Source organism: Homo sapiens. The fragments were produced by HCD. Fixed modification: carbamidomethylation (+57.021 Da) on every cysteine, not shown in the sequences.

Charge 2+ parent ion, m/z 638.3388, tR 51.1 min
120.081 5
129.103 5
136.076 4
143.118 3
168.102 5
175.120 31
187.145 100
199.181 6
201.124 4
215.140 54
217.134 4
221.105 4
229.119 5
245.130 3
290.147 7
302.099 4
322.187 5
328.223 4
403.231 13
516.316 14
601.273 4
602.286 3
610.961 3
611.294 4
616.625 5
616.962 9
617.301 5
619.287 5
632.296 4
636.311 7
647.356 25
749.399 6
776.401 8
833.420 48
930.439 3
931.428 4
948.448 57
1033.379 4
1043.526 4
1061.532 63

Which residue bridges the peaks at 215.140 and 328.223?
Observed 113.083, residue mass 113.084, matched to leucine or isoleucine (L/I).

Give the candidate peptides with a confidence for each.
  TLLDGEMIIDR | firm, 99%

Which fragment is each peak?
y1 = 175.120; a2 = 187.145; internal LD-CO = 201.124; b2 = 215.140; internal LD = 229.119; y2 = 290.147; internal DGE = 302.099; b3 = 328.223; y3 = 403.231; y4 = 516.316; y5 = 647.356; y6 = 776.401; y7 = 833.420; y8-H2O = 930.439; y8-NH3 = 931.428; y8 = 948.448; y9-H2O = 1043.526; y9 = 1061.532

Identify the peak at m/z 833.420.
m/z 833.420 is assigned as y7, that is, the last 7 residues (GEMIIDR), charge 1+.